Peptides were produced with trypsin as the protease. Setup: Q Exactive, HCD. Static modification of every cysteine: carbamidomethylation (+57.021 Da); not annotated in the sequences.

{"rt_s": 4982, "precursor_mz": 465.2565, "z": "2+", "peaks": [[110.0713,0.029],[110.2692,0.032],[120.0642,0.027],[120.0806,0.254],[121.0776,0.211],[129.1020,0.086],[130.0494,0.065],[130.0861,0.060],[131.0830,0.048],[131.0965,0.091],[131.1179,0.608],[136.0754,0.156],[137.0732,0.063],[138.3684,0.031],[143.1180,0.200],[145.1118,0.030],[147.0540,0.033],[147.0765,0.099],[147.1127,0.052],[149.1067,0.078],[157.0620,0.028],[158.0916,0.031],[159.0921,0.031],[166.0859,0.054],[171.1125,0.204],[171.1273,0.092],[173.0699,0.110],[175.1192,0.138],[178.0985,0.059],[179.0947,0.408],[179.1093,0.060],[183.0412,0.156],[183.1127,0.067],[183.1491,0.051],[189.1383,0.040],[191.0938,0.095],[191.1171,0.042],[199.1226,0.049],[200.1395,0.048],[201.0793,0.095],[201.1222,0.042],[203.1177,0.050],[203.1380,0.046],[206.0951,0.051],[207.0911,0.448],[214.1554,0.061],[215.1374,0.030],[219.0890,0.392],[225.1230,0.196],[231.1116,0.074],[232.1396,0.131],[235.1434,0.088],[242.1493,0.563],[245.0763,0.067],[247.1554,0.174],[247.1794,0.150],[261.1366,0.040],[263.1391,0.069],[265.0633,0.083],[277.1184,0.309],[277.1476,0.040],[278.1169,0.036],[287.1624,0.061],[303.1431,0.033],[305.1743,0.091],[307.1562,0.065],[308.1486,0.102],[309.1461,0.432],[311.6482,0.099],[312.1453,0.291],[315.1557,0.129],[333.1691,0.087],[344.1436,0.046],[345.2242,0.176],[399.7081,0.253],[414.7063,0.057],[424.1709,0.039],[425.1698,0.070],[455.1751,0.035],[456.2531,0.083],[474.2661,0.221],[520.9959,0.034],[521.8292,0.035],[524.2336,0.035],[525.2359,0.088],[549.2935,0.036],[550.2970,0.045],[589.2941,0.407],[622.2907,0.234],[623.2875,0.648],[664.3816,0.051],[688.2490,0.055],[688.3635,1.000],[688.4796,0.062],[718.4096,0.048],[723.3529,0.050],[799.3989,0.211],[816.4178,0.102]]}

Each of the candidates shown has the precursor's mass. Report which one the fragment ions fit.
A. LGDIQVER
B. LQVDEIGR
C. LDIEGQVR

B, which is LQVDEIGR.

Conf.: 99%
Fragment matches: 158.0916 is y1-NH3, 175.1192 is y1, 214.1554 is a2, 225.1230 is b2-NH3, 232.1396 is y2, 242.1493 is b2, 344.1436 is internal VDE, 345.2242 is y3, 399.7081 is y7-H2O++, 456.2531 is y4-H2O, 474.2661 is y4, 589.2941 is y5, 688.3635 is y6, 799.3989 is y7-NH3, 816.4178 is y7